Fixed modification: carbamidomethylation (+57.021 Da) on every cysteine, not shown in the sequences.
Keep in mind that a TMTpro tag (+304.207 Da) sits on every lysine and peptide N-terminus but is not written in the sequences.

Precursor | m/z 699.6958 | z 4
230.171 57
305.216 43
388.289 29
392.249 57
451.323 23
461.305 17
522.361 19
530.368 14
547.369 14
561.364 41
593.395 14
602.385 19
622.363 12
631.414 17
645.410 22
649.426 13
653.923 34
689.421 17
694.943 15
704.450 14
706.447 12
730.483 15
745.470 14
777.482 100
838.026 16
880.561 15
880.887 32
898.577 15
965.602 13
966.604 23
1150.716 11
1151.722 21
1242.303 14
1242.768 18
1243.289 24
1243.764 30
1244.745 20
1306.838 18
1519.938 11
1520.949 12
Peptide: SPLSKPAVTPKPSAAK (confidence 99%)
Modifications: only the fixed ones
Molecular formula: C103[13C]28H223N23[15N]8O33
Explained intensity: 59%
Cleavages seen: 11 of 15
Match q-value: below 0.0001
Organism: Mus musculus
What each peak is: 305.22 -> cleaved tag, 392.25 -> b1, 451.32 -> y1, 461.31 -> a2, 522.36 -> y2, 530.37 -> int(KP), 561.36 -> b5(2+), 593.40 -> y3, 602.39 -> b3, 631.41 -> int(TPK), 645.41 -> b7(2+), 653.92 -> y7(2+), 689.42 -> b4, 694.94 -> b8(2+), 704.45 -> y8(2+), 730.48 -> int(PLSK), 745.47 -> b9(2+), 777.48 -> y5, 838.03 -> y11(2+), 898.58 -> int(PLSKPA), 1306.84 -> y7

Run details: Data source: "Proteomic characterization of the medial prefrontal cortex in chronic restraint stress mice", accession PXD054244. The sample is from Mus musculus. Sample conditions: material: medial prefrontal cortex. Protein cleavage by trypsin. Instrument: Orbitrap Fusion Lumos.